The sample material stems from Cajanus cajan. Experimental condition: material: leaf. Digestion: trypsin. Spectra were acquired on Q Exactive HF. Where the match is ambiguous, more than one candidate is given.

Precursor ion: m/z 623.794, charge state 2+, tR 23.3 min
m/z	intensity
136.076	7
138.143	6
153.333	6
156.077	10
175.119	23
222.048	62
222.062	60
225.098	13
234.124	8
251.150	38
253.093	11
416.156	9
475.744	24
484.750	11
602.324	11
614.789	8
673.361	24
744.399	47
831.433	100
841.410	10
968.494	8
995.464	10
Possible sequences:
- YDHSAAIQGER (confidence 0.99)
Calculated mass: 1245.5738 Da
Intensity explained: 58%
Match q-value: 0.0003
Protein: Acyl-CoA-binding domain-containing protein 4 (KK1_023082, A0A151T0U9)
Residues: 192-202
Protein's organism: Cajanus cajan
Order not fixed by the main ion series: Y1-D2, I7-E10
Identified fragments: 136.076 -> immonium Y | 175.119 -> y1 | 225.098 -> int. HS | 253.093 -> int. DH | 416.156 -> b3 | 475.744 -> y9-H2O(2+) | 484.750 -> y9(2+) | 602.324 -> y5 | 614.789 -> p-H2O(2+) | 673.361 -> y6 | 744.399 -> y7 | 831.433 -> y8 | 968.494 -> y9